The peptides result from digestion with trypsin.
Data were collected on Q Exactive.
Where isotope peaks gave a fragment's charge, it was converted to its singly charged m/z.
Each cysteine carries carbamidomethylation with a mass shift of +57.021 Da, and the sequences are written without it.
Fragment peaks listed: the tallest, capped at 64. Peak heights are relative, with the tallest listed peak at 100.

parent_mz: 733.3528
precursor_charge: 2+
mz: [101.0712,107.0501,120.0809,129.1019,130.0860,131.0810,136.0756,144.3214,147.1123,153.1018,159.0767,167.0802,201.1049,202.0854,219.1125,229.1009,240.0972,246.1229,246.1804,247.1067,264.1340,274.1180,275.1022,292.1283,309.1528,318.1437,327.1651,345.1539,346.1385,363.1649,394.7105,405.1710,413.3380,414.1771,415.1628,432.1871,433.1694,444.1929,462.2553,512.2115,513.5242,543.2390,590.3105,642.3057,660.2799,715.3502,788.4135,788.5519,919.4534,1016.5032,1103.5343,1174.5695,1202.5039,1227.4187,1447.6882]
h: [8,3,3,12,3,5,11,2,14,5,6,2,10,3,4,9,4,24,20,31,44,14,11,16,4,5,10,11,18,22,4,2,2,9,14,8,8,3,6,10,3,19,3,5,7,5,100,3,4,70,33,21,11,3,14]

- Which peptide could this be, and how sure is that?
  QYASPMPTQTDVK, 0.99

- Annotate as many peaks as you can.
  788.41: y7+ | 1016.50: y9+ | 264.13: a2+ | 1103.53: y10+ | 363.16: b3+ | 1174.57: y11+ | 246.18: y2+ | 543.24: internal PTQTD | 346.14: b3-NH3+ | 292.13: b2+ | 274.12: b2-H2O+ | 147.11: y1+ | 129.10: y1-H2O+ | 275.10: b2-NH3+ | 136.08: immonium Y | 1202.50: b11-H2O+ | 345.15: b3-H2O+ | 201.10: internal PM-CO | 327.17: internal PTQ | 229.10: internal PM | 101.07: a1+ | 432.19: b4-H2O+ | 433.17: b4-NH3+ | 660.28: b6-H2O+ | 159.08: internal AS | 462.26: y4+ | 131.08: internal AS-CO | 642.31: internal PTQTDV | 394.71: y7++ | 309.15: internal PTQ-H2O | 919.45: y8+ | 130.09: y1-NH3+ | 590.31: y5+

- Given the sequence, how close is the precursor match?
  We calculate m/z 733.3532, so the error is -0.6 ppm.

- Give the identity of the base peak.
  m/z 788.4135 is assigned as y7+, that is, the last 7 residues (PTQTDVK), charge 1+.